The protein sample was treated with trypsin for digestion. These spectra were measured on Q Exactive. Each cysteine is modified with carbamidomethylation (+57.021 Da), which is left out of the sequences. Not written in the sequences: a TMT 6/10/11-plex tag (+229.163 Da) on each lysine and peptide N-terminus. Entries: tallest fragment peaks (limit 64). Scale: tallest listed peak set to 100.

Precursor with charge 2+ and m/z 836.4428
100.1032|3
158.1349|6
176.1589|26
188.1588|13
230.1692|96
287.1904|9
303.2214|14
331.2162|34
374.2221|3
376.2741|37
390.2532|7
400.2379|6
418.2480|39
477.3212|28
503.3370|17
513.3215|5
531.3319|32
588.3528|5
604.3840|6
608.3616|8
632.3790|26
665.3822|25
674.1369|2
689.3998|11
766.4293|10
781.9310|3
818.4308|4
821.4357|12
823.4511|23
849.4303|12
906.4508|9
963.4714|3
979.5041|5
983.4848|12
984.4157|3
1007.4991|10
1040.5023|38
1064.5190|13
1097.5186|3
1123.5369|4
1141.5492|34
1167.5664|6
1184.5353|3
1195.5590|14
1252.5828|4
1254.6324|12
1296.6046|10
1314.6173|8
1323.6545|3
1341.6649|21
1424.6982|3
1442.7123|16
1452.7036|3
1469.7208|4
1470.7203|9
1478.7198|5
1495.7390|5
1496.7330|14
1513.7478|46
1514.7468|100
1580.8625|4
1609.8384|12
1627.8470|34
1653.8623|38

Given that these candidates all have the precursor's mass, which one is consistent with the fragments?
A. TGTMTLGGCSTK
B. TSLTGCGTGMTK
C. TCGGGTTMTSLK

TSLTGCGTGMTK, choice B. Matched b and y ions by option: 6 for A, 22 for B and 4 for C.

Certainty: 99%
Assignments:
y1+: 376.27
y2+: 477.32
y3+: 608.36
y4+: 665.38
y5+: 766.43
y6+: 823.45
y7+: 983.48
y8+: 1040.50
y9+: 1141.55
y10+: 1254.63
y11+: 1341.66
b1+: 331.22
b2+: 418.25
b3+: 531.33
b4+: 632.38
b5+: 689.40
b6+: 849.43
b7+: 906.45
b8+: 1007.50
b9+: 1064.52
b10+: 1195.56
b11+: 1296.60
y9-H2O+: 1123.54
y11-H2O+: 1323.65
b2-H2O+: 400.24
b3-H2O+: 513.32
a1+: 303.22
a2+: 390.25
a3+: 503.34
a4+: 604.38
a6+: 821.44
a8+: 979.50
a10+: 1167.57
whole tag: 230.17